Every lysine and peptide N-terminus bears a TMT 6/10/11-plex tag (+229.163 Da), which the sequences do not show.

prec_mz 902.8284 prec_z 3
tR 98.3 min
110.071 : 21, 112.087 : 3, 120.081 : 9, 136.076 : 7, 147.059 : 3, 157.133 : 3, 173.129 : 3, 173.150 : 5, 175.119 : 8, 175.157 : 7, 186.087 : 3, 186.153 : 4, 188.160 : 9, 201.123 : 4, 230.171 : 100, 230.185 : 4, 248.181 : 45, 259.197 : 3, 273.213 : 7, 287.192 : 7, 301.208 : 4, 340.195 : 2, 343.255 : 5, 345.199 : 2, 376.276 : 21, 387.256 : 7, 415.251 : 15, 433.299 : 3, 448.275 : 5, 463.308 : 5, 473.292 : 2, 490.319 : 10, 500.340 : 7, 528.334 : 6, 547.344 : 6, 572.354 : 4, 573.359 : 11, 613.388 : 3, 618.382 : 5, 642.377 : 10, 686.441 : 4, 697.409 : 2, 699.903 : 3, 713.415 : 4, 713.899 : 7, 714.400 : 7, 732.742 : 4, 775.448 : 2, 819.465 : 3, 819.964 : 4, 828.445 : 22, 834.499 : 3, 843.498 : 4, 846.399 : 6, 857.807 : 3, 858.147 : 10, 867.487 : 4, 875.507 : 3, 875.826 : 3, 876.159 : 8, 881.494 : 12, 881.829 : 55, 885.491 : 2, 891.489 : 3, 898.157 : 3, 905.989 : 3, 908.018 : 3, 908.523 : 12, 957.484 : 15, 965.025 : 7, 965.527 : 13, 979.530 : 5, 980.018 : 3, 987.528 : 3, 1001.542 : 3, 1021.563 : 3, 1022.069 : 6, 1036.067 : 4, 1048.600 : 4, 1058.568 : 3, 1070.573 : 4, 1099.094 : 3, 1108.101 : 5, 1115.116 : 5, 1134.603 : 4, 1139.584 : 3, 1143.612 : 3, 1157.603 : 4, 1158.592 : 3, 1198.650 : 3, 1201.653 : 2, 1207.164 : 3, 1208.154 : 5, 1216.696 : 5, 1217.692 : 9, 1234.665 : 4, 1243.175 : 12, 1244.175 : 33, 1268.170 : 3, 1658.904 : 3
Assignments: R-NH3 immonium (112.087), F immonium (120.081), tag ion (230.171), a1 (259.197), b1 (287.192), y1 (376.276), a2 (387.256), b2 (415.251), y2-NH3 (473.292), y2 (490.319), a3 (500.340), b3 (528.334), y3-CH4SO (573.359), b4 (642.377), y4-CH4SO (686.441), b5 (713.415), b11++ (713.899), b11++ isotope (714.400), y11++ (775.448), b6 (828.445), y13-CH4SO++ (843.498), y13++ (875.507), precursor-CH4SO+++ (881.494), b7 (957.484), y7-CH4SO (1048.600), b8 (1070.573), b9-H2O (1139.584), b9 (1157.603), y19-H2O++ (1201.653), y9-CH4SO (1216.696)
Proposed peptide: GQLNADEISLRPAQSFLM[+15.9949]NK (99%)
Mods: oxidation on M18
Theoretical neutral mass: 2705.4576 Da
Backbone bonds with an ion: 12 of 19
Protein match: Eukaryotic translation initiation factor 4 gamma 2 (EIF4G2, P78344)
Protein's organism: Homo sapiens
Measured neutral mass: 2705.463 Da

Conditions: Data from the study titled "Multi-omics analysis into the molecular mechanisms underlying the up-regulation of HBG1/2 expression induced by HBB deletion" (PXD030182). Sample source (organism): Homo sapiens. FASP trypsin digestion, 6-plex TMT labelling, HPLC peptide fractionation, TiO2 phosphopeptide enrichment; nano-LC (EASY-nLC 1000) C18 gradient with formic acid/acetonitrile, Orbitrap Exploris 480, DDA top-15 HCD. Sample conditions: strain: HUDEP2; material: cells; mixed conditions: wild type and HBB knockout. For digestion, trypsin was used. Fragmented using HCD.